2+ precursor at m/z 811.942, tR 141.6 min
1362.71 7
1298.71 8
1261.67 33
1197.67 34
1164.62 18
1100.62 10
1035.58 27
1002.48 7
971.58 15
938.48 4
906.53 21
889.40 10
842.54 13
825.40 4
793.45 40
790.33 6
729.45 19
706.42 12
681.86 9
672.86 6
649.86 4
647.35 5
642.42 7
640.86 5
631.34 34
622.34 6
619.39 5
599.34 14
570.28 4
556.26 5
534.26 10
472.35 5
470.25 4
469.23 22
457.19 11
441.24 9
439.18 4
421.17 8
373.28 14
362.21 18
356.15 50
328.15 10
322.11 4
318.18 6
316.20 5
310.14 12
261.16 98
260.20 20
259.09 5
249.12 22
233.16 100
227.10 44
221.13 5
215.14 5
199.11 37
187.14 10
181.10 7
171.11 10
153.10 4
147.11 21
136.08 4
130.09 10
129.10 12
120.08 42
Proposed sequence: IFTPEEISSM[+15.9949]VLLK - firm, 99%
Theoretical neutral mass: 1621.8637 Da
Bonds covered: 12 of 13
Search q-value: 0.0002
From protein: Heat shock protein hsp-1 (hsp-1, P09446)
Ion assignments:
m/z 120.08: Imm-F
m/z 129.10: y1-H2O
m/z 130.09: y1-NH3
m/z 147.11: y1
m/z 171.11: internal-TP-CO
m/z 181.10: internal-TP-H2O
m/z 199.11: internal-TP
m/z 221.13: internal-FT-CO
m/z 227.10: internal-PE
m/z 233.16: a2
m/z 249.12: internal-FT
m/z 259.09: internal-EE
m/z 260.20: y2
m/z 261.16: b2
m/z 310.14: internal-TPE-H2O
m/z 322.11: internal-SSM[+15.9949]
m/z 328.15: internal-TPE
m/z 356.15: internal-PEE
m/z 362.21: b3
m/z 373.28: y3
m/z 421.17: internal-SSM[+15.9949]V
m/z 457.19: internal-TPEE
m/z 469.23: internal-PEEI
m/z 472.35: y4
m/z 556.26: internal-PEEIS
m/z 599.34: y11-CH4SO 2+
m/z 619.39: y5
m/z 622.34: y11-H2O 2+
m/z 631.34: y11 2+
m/z 642.42: y6-CH4SO
m/z 649.86: y12-CH4SO 2+
m/z 672.86: y12-H2O 2+
m/z 681.86: y12 2+
m/z 706.42: y6
m/z 729.45: y7-CH4SO
m/z 793.45: y7
m/z 842.54: y8-CH4SO
m/z 906.53: y8
m/z 971.58: y9-CH4SO
m/z 1035.58: y9
m/z 1100.62: y10-CH4SO
m/z 1164.62: y10
m/z 1197.67: y11-CH4SO
m/z 1261.67: y11
m/z 1298.71: y12-CH4SO
m/z 1362.71: y12

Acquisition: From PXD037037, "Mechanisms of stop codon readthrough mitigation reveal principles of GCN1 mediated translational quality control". Species listed for the study: Caenorhabditis elegans and Homo sapiens. Protein digestion was performed with trypsin. The spectra come from Q Exactive HF, and fragmentation was by HCD.